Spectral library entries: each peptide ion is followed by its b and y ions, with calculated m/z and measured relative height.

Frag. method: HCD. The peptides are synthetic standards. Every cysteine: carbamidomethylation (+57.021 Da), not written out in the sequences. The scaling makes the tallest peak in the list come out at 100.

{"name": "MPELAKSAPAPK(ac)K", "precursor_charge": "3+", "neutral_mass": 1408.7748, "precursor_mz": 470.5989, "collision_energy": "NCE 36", "x": [147.113, 207.639, 229.101, 291.684, 317.218, 327.203, 358.143, 414.271, 434.766, 470.285, 471.227, 485.308, 526.827, 542.264, 582.361, 591.348, 639.874, 653.398, 740.430, 868.525, 939.562, 1052.646], "int": [8, 1, 1, 22, 15, 2, 6, 100, 3, 2, 3, 15, 1, 3, 45, 4, 6, 9, 15, 7, 7, 4], "assignment": ["y1", "y3++", "b2", "y5++", "y2", "y6++", "b3", "y3", "y8++", "y9++", "b4", "y4", "y10++", "b5", "y5", "y11++", "y12++", "y6", "y7", "y8", "y9", "y10"]}

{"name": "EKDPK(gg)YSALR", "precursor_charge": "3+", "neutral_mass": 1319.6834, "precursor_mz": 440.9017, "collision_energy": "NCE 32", "x": [175.119, 258.145, 288.203, 305.171, 359.240, 373.172, 426.240, 446.272, 474.767, 596.328, 609.336, 712.362, 851.473, 948.526], "int": [16, 3, 9, 3, 23, 22, 2, 100, 31, 2, 85, 2, 5, 2], "assignment": ["y1", "b2", "y2", "y5++", "y3", "b3", "y6++", "y4", "y7++", "y9++", "y5", "b5", "y6", "y7"]}

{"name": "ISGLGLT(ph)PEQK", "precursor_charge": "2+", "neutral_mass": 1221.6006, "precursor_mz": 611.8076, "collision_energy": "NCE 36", "x": [147.113, 201.123, 258.145, 275.171, 404.214, 428.250, 501.267, 852.386, 1022.492], "int": [43, 29, 43, 22, 12, 7, 100, 19, 12], "assignment": ["y1", "b2", "b3", "y2", "y3", "b5", "y4", "y7", "y9"]}